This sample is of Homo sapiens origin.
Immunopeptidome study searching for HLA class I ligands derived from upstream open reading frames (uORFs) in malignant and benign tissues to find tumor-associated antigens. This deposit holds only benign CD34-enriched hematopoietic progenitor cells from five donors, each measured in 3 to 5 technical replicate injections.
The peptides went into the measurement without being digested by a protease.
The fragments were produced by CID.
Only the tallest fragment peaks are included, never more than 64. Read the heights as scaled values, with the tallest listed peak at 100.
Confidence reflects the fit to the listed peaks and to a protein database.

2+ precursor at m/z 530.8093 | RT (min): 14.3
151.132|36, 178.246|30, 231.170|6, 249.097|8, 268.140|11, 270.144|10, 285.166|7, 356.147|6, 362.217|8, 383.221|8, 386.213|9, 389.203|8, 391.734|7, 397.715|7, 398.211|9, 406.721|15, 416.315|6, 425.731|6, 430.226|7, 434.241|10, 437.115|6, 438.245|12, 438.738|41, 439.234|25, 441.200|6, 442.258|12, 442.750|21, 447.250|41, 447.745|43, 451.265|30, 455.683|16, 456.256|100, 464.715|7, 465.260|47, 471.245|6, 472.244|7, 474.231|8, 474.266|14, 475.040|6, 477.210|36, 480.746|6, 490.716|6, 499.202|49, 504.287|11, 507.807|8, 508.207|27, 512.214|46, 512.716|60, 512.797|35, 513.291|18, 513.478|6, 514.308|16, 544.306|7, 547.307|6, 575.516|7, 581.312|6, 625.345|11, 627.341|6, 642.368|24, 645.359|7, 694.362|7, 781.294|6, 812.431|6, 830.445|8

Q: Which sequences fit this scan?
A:
1) QRTKQSTVL (secure, 99%)

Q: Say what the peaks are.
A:
ion	m/z
y2	231.17
b2-17	268.14
b2	285.17
b3	386.21
b7-18(2+)	406.72
b8-18(2+)	456.26
b8(2+)	465.26
b4	514.31
y5	547.31
b5-17	625.35
b5	642.37
b7-18	812.43
b7	830.45